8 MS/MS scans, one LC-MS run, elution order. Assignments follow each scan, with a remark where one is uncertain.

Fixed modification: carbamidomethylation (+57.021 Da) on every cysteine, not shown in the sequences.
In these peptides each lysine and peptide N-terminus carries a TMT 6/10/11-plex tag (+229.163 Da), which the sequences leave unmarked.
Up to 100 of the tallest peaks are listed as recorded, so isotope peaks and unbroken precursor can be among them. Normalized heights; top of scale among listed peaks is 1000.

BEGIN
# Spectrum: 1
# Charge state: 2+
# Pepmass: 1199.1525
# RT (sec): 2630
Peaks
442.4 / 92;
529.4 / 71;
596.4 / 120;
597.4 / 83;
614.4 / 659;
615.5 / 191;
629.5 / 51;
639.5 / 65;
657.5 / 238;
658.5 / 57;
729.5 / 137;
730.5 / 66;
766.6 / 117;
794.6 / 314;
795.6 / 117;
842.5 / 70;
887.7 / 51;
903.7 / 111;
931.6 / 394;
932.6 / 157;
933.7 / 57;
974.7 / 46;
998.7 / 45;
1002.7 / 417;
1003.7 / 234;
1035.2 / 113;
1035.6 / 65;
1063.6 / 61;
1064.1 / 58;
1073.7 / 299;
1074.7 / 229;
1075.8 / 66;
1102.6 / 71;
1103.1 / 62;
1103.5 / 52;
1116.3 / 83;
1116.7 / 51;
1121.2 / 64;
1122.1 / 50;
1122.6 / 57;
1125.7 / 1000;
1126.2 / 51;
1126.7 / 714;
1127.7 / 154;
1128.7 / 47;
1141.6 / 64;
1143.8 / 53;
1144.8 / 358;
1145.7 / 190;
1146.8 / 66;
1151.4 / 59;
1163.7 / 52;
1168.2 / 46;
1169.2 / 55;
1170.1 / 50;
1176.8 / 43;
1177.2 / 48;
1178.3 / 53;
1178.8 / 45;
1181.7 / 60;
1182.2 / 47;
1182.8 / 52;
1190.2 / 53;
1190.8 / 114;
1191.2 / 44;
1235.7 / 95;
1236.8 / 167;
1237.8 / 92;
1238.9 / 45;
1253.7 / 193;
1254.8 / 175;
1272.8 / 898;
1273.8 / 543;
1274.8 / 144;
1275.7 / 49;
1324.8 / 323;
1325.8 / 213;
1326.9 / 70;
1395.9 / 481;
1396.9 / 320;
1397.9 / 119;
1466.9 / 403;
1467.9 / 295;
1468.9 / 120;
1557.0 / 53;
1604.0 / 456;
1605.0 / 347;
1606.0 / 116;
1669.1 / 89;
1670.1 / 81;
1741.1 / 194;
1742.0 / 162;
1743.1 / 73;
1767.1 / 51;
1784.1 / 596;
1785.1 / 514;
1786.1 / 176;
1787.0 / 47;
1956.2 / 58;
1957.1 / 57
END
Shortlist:
1. VLSQHHAAAQPWIN[Deamidated]QTIPR (98%)
Error: -0.5 ppm; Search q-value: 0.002; Measured neutral mass: 2396.290 Da
Explained peaks: y(5) = 614.4, y(6) = 729.5, y(7) = 842.5, y(9) = 1125.7, y(10) = 1253.7, y(11) = 1324.8, y(12) = 1395.9, y(13) = 1466.9, y(14) = 1604.0, y(15) = 1741.1, y(17) = 1956.2, y(18)++ = 1035.2, b(2) = 442.4, b(3) = 529.4, b(4) = 657.5, b(5) = 794.6, b(6) = 931.6, b(7) = 1002.7, b(8) = 1073.7, b(9) = 1144.8, b(10) = 1272.8, b(13) = 1669.1, b(14) = 1784.1, y(5)-H2O = 596.4, y(10)-H2O = 1235.7, y(10)-NH3 = 1236.8, b(4)-H2O = 639.5, b(14)-NH3 = 1767.1, a(4) = 629.5, a(5) = 766.6, a(6) = 903.7, a(7) = 974.7, a(9) = 1116.7, y(5) isotope = 615.5, b(4) isotope = 658.5, y(6) isotope = 730.5, b(5) isotope = 795.6, b(6) isotope = 932.6, b(7) isotope = 1003.7, b(8) isotope = 1074.7, b(9) isotope = 1145.7, y(10)-NH3 isotope = 1237.8, b(10) isotope = 1273.8, y(11) isotope = 1325.8, y(12) isotope = 1396.9, y(13) isotope = 1467.9, y(14) isotope = 1605.0, b(13) isotope = 1670.1, y(15) isotope = 1742.0, b(14) isotope = 1785.1, y(17) isotope = 1957.1

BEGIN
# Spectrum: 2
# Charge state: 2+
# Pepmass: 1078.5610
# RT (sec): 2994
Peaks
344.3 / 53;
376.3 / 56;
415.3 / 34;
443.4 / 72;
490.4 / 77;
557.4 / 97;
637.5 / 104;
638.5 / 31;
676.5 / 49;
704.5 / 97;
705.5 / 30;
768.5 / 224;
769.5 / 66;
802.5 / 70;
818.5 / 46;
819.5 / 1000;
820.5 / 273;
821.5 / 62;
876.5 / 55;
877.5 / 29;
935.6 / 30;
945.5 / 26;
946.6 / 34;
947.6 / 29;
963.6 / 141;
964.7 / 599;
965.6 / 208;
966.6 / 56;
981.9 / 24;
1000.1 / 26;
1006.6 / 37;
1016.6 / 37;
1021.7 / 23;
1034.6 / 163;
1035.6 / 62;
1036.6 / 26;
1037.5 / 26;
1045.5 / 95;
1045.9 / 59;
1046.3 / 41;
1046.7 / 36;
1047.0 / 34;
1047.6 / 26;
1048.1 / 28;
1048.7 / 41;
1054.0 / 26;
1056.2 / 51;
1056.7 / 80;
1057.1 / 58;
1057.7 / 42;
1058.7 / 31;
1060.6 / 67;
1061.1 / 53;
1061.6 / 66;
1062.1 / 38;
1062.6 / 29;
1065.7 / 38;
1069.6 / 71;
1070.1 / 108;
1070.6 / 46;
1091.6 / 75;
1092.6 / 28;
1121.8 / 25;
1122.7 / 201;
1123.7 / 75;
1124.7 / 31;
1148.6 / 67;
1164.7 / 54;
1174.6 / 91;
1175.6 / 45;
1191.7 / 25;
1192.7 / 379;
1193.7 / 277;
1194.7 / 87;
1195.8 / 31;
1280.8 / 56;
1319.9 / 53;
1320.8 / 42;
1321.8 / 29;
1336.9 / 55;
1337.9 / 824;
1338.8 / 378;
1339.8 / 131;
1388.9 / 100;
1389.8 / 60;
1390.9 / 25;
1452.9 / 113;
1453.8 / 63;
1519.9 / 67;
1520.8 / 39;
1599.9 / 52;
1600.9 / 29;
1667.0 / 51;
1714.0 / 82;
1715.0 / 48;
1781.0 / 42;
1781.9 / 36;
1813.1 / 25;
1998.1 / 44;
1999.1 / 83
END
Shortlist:
1. NVNFN[Deamidated]GSAGTPVMFNK (99%)
Error: -2.9 ppm; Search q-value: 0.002; Measured neutral mass: 2155.107 Da
Explained peaks: y(1) = 376.3, y(2) = 490.4, y(3) = 637.5, y(4) = 768.5, y(6) = 964.7, y(7) = 1065.7, y(8) = 1122.7, y(9) = 1193.7, y(10) = 1280.8, y(11) = 1337.9, y(12) = 1452.9, y(13) = 1599.9, y(14) = 1714.0, y(15) = 1813.1, b(1) = 344.3, b(2) = 443.4, b(3) = 557.4, b(4) = 704.5, b(5) = 819.5, b(6) = 876.5, b(7) = 963.6, b(8) = 1034.6, b(9) = 1091.6, b(10) = 1192.7, b(12) = 1388.9, b(13) = 1519.9, b(14) = 1667.0, b(15) = 1781.0, y(7)-NH3 = 1048.7, y(11)-H2O = 1319.9, b(5)-NH3 = 802.5, b(7)-H2O = 945.5, b(7)-NH3 = 946.6, b(8)-H2O = 1016.6, b(10)-H2O = 1174.6, a(2) = 415.3, a(4) = 676.5, a(7) = 935.6, a(8) = 1006.6, a(10) = 1164.7, precursor-H2O++ = 1069.6, y(3) isotope = 638.5, b(4) isotope = 705.5, y(4) isotope = 769.5, b(5) isotope = 820.5, b(6) isotope = 877.5, y(6) isotope = 965.6, b(8) isotope = 1035.6, b(9) isotope = 1092.6, y(8) isotope = 1123.7, y(9) isotope = 1194.7, y(11) isotope = 1338.8, b(12) isotope = 1389.8, y(12) isotope = 1453.8, b(13) isotope = 1520.8, y(13) isotope = 1600.9, y(14) isotope = 1715.0, b(15) isotope = 1781.9

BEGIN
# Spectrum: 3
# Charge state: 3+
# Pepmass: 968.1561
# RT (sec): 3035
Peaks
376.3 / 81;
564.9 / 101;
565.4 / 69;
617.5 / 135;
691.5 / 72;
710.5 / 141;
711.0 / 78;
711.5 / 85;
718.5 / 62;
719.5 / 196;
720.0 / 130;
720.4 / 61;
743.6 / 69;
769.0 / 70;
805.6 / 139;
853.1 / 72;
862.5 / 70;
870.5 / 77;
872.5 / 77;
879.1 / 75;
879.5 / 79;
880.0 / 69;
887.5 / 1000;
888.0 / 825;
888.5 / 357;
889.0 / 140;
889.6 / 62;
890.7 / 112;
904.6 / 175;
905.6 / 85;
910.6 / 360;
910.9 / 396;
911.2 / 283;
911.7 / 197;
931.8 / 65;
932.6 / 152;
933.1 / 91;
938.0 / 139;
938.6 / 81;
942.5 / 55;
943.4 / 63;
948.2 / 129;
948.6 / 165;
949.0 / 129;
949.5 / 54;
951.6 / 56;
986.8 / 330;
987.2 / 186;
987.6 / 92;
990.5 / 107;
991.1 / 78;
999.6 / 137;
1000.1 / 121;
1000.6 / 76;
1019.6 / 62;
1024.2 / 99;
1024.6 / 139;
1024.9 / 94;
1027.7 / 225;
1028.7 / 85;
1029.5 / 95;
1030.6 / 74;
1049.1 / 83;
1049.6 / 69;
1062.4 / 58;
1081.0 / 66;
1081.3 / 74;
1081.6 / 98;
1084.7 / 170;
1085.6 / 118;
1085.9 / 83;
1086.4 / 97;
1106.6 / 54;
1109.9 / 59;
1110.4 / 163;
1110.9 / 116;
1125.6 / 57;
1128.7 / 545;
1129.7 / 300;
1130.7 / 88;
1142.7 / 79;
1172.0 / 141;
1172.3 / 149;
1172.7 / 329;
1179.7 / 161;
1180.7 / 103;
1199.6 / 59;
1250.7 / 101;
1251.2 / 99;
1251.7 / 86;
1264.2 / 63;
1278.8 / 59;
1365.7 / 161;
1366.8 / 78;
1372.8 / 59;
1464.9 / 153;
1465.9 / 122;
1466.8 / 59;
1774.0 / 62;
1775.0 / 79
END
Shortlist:
1. LNQASFHTPPN[Deamidated]VSVCDVNWEK selected as M+1 (85%)
Measured neutral mass: 2901.446 Da (M+1 peak)
Explained peaks: y(1) = 376.3, y(3) = 691.5, y(4) = 805.6, y(5) = 904.6, y(6) = 1019.6, y(7) = 1179.7, y(8) = 1278.8, y(9) = 1365.7, y(10) = 1464.9, y(13) = 1774.0, y(13)++ = 887.5, y(14)++ = 938.0, b(5) = 743.6, b(6) = 890.7, b(7) = 1027.7, b(8) = 1128.7, b(8)++ = 564.9, b(11)++ = 719.5, b(12)++ = 769.0, b(17)++ = 1049.1, b(6)-H2O = 872.5, b(11)-H2O++ = 710.5, b(14)-H2O++ = 853.1, b(15)-H2O++ = 933.1, b(16)++ or a(7) = 999.6, y(5) isotope = 905.6, b(7) isotope = 1028.7, b(8) isotope = 1129.7, y(7) isotope = 1180.7, y(9) isotope = 1366.8, y(10) isotope = 1465.9, y(13) isotope = 1775.0

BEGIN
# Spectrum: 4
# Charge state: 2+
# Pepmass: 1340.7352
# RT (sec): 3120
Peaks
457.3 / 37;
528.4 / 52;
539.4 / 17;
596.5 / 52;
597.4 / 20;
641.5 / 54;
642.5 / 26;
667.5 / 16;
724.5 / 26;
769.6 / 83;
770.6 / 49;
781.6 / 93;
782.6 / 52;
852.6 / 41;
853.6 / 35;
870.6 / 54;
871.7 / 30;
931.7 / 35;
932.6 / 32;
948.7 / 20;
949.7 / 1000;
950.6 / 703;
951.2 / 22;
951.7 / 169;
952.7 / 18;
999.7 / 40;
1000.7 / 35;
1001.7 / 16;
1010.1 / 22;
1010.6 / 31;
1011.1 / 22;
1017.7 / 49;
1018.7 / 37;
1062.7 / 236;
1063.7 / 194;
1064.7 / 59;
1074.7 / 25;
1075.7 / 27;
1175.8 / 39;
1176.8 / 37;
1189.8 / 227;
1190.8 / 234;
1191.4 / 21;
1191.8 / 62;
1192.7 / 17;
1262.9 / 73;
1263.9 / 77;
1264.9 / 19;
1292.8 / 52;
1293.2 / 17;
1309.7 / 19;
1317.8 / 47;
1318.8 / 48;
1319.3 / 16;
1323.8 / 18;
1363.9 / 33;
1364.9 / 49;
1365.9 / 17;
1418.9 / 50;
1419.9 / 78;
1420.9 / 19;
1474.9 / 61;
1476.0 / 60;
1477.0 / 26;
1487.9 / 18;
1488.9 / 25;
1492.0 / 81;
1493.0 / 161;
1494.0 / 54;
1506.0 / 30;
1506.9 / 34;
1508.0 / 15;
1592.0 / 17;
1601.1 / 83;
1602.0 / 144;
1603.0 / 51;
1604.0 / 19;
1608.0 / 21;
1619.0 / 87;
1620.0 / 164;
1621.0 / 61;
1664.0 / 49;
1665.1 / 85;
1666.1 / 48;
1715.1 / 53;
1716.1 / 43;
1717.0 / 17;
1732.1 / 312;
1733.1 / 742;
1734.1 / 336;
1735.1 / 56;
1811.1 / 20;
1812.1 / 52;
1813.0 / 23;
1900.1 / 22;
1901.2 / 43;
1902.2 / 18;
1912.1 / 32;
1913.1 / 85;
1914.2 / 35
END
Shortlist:
1. QVALQTFGN[Deamidated]QTSIIPAGGAGYK (95%)
Error: -3.0 ppm; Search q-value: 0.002; Measured neutral mass: 2679.456 Da
Explained peaks: y(2) = 539.4, y(3) = 596.5, y(4) = 667.5, y(5) = 724.5, y(6) = 781.6, y(8) = 949.7, y(9) = 1062.7, y(10) = 1175.8, y(11) = 1262.9, y(12) = 1363.9, y(13) = 1492.0, y(15) = 1664.0, y(17) = 1912.1, b(2) = 457.3, b(3) = 528.4, b(4) = 641.5, b(5) = 769.6, b(6) = 870.6, b(7) = 1017.7, b(8) = 1074.7, b(9) = 1189.8, b(10) = 1317.8, b(11) = 1418.9, b(12) = 1506.0, b(13) = 1619.0, b(14) = 1732.1, b(16) = 1900.1, y(8)-H2O = 931.7, y(13)-NH3 = 1474.9, b(7)-H2O = 999.7, b(12)-H2O = 1487.9, b(12)-NH3 = 1488.9, b(13)-H2O = 1601.1, b(13)-NH3 = 1602.0, b(14)-NH3 = 1715.1, b(15)-NH3 = 1812.1, y(3) isotope = 597.4, b(4) isotope = 642.5, b(5) isotope = 770.6, y(6) isotope = 782.6, b(6) isotope = 871.7, y(8) isotope = 950.6, b(7) isotope = 1018.7, y(9) isotope = 1063.7, b(10) isotope = 1318.8, y(13)-NH3 isotope = 1476.0, b(12) isotope = 1506.9, b(13)-NH3 isotope = 1603.0, b(14)-NH3 isotope = 1716.1, b(15)-NH3 isotope = 1813.0

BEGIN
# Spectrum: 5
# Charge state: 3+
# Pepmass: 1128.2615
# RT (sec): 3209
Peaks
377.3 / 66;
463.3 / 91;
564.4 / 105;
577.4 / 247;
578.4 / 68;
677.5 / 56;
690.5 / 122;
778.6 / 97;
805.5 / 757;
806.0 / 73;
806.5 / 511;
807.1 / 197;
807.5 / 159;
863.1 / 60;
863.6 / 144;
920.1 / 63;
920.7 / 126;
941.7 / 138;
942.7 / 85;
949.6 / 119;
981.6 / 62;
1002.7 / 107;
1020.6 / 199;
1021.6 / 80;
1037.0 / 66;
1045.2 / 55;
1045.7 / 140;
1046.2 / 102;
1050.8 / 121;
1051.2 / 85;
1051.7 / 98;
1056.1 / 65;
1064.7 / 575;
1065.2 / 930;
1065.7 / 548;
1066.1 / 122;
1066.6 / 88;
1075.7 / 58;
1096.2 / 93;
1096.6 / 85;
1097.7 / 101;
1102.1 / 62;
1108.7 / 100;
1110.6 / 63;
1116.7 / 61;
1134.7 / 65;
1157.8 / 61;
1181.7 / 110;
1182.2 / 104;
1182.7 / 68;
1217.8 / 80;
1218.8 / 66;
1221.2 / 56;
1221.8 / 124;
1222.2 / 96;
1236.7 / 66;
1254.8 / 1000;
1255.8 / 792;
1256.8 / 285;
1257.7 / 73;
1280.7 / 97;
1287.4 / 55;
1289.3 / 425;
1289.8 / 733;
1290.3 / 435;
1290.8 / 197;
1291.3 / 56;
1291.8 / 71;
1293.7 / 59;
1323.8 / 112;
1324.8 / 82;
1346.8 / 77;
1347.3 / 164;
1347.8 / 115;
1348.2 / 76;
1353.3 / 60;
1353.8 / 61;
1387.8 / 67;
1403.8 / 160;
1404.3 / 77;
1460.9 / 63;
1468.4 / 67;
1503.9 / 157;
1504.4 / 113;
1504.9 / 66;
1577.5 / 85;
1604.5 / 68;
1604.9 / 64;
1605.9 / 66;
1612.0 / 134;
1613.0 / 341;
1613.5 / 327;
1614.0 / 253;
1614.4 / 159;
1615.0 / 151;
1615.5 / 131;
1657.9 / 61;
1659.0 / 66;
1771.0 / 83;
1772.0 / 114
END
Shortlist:
1. FAEIN[Deamidated]GSALCSYN[Deamidated]IKPSEYTLTSK (95%)
Error: +0.1 ppm; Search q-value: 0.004; Measured neutral mass: 3381.763 Da
Explained peaks: y(2) = 463.3, y(3) = 564.4, y(4) = 677.5, y(5) = 778.6, y(6) = 941.7, y(8) = 1157.8, y(9) = 1254.8, y(10) = 1612.0, y(11)++ = 863.1, y(12)++ = 920.7, y(14)++ = 1045.7, y(16)++ = 1182.2, y(17)++ = 1217.8, y(19)++ = 1289.8, y(20)++ = 1347.3, y(21)++ = 1403.8, y(22)++ = 1468.4, y(23)++ = 1503.9, b(1) = 377.3, b(3) = 577.4, b(4) = 690.5, b(5) = 805.5, b(7) = 949.6, b(8) = 1020.6, b(10) = 1293.7, b(14) = 1772.0, b(15)++ = 1065.2, b(18)++ = 1221.8, b(20)++ = 1353.8, b(22)++ = 1460.9, y(9)-H2O = 1236.7, y(19)-H2O++ = 1280.7, b(15)-H2O++ = 1056.1, b(3) isotope = 578.4, y(6) isotope = 942.7, b(8) isotope = 1021.6, y(9) isotope = 1255.8

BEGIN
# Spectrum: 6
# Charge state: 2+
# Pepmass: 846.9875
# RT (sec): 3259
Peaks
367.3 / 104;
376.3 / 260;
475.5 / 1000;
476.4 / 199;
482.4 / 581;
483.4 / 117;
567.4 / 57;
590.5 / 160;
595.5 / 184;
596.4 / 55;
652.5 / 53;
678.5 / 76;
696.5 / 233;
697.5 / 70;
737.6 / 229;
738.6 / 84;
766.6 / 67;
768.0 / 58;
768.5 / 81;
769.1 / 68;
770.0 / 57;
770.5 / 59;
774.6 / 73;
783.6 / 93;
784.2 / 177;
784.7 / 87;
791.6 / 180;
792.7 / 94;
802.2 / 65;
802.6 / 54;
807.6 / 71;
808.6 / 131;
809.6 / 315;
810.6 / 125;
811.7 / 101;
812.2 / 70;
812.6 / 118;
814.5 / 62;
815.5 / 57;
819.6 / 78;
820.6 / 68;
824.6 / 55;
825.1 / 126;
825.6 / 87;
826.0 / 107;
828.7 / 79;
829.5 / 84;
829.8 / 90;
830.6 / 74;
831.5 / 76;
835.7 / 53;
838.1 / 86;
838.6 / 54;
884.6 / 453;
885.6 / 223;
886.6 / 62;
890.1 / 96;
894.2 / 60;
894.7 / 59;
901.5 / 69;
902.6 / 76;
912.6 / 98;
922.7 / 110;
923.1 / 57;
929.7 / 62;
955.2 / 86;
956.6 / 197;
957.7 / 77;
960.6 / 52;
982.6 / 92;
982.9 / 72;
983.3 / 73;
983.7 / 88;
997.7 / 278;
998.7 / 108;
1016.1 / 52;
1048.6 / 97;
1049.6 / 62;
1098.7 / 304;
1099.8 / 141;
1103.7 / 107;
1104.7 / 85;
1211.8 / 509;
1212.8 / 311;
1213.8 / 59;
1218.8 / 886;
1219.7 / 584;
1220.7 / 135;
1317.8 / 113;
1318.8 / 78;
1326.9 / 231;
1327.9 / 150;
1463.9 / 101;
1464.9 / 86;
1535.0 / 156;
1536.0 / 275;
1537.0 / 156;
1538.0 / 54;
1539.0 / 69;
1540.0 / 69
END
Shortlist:
1. HN[Deamidated]LTIFFDVK (99%)
Error: -2.8 ppm; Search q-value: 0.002; Measured neutral mass: 1691.960 Da
Explained peaks: y(1) = 376.3, y(2) = 475.5, y(3) = 590.5, y(4) = 737.6, y(5) = 884.6, y(6) = 997.7, y(7) = 1098.7, y(8) = 1211.8, y(9) = 1326.9, b(1) = 367.3, b(2) = 482.4, b(3) = 595.5, b(4) = 696.5, b(5) = 809.6, b(6) = 956.6, b(7) = 1103.7, b(8) = 1218.8, b(9) = 1317.8, b(4)-H2O = 678.5, b(5)-H2O = 791.6, a(3) = 567.4, precursor-H2O++ = 838.1, y(2) isotope = 476.4, b(2) isotope = 483.4, b(3) isotope = 596.4, b(4) isotope = 697.5, y(4) isotope = 738.6, b(5)-H2O isotope = 792.7, b(5) isotope = 810.6, y(5) isotope = 885.6, b(6) isotope = 957.7, y(6) isotope = 998.7, y(7) isotope = 1099.8, b(7) isotope = 1104.7, y(8) isotope = 1212.8, b(8) isotope = 1219.7, b(9) isotope = 1318.8, y(9) isotope = 1327.9

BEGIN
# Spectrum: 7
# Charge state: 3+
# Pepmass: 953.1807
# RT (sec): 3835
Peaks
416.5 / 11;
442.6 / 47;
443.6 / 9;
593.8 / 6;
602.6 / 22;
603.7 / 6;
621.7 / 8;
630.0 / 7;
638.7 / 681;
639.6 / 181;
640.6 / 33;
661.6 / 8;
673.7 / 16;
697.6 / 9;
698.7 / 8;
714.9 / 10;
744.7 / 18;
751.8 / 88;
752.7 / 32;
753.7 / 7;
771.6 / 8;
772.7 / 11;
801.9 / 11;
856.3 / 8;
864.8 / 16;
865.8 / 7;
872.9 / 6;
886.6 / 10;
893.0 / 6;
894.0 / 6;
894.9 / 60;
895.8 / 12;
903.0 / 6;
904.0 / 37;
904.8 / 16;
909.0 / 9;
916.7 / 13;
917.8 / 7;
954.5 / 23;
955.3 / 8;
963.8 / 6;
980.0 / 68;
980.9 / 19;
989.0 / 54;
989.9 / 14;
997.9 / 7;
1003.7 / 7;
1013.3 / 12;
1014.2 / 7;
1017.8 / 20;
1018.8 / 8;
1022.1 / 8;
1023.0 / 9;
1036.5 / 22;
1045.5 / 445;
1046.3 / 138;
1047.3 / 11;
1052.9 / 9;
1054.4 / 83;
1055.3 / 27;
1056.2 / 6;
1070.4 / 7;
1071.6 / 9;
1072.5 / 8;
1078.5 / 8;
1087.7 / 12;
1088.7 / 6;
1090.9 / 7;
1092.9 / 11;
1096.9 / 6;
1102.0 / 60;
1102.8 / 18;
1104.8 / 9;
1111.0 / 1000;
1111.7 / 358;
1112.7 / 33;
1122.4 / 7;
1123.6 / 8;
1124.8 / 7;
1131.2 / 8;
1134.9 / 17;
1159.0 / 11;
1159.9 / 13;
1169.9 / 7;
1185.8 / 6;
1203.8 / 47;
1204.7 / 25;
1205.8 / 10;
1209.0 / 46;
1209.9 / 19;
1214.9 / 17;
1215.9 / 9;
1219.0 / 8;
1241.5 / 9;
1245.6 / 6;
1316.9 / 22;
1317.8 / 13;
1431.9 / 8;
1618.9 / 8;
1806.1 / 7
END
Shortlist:
1. SVSVAAGDSTVLN[Deamidated]CTLTSLLPVGPIR (70%)
Measured neutral mass: 2856.520 Da
Explained peaks: y(4) = 442.6, y(6) = 638.7, y(7) = 751.8, b(4) = 602.6, b(11) = 1203.8, b(12) = 1316.9, b(16)++ = 904.0, b(19)++ = 1054.4, b(20)++ = 1111.0, b(22)++ = 1209.0, b(16)-H2O++ = 894.9, b(18)-H2O++ = 989.0, b(19)-H2O++ = 1045.5, b(20)-H2O++ = 1102.0, y(4) isotope = 443.6, b(4) isotope = 603.7, y(6) isotope = 639.6, y(7) isotope = 752.7, b(11) isotope = 1204.7, b(12) isotope = 1317.8

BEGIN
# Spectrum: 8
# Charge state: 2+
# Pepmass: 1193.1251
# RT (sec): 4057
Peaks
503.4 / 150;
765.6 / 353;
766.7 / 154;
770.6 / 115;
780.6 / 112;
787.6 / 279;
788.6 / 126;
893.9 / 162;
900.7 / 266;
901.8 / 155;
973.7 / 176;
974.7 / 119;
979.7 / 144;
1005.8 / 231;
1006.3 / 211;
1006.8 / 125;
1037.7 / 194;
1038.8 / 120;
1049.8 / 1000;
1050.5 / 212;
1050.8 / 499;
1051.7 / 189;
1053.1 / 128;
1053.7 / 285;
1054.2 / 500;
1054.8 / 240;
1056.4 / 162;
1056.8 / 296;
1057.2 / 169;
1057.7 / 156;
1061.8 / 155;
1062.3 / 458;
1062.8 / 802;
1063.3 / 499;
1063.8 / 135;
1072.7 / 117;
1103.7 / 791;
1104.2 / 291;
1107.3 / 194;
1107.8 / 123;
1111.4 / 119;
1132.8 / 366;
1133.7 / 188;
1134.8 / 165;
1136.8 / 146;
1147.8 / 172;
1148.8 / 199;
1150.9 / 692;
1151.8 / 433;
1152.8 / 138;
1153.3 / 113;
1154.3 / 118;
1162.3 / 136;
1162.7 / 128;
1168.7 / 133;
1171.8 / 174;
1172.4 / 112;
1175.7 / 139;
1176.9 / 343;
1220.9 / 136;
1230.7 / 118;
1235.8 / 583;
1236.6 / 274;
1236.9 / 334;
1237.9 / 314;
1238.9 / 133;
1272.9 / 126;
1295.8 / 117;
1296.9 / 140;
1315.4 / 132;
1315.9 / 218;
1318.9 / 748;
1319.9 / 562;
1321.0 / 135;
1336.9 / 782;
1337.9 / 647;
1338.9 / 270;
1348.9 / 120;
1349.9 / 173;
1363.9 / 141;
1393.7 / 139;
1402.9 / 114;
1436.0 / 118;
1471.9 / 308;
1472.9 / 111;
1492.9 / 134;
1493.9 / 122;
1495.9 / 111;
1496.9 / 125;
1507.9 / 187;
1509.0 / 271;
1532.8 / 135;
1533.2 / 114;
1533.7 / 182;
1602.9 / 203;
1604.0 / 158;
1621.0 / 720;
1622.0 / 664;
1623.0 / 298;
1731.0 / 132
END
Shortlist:
1. SAASYALGSISVGNLPEYLPF (99%)
Error: -4.6 ppm; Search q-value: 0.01; Measured neutral mass: 2384.236 Da; Specificity: one end was not made by the enzyme
Explained peaks: y(6) = 765.6, y(9) = 1049.8, y(10) = 1148.8, y(11) = 1235.8, y(12) = 1348.9, y(13) = 1436.0, y(14) = 1492.9, b(6) = 780.6, b(9) = 1037.7, b(10) = 1150.9, b(12) = 1336.9, b(14) = 1507.9, b(15) = 1621.0, b(10)-H2O = 1132.8, y(6) isotope = 766.7, b(9) isotope = 1038.8, b(10)-H2O isotope = 1133.7, b(10) isotope = 1151.8, b(12) isotope = 1337.9, y(14) isotope = 1493.9, b(15) isotope = 1622.0

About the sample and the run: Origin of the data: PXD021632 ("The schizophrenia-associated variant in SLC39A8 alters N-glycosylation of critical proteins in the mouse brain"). In terms of species, the sample is from Mus musculus. The sample: material: cerebral cortex; time: adult; extract: N-glycopeptides (HILIC and multi-lectin enrichment, PNGase F deglycosylated); fraction: 13. Peptides were produced with trypsin as the protease. Run on Orbitrap Fusion Lumos, fragmented with CID. Expect fragment mass errors of up to 0.5 m/z.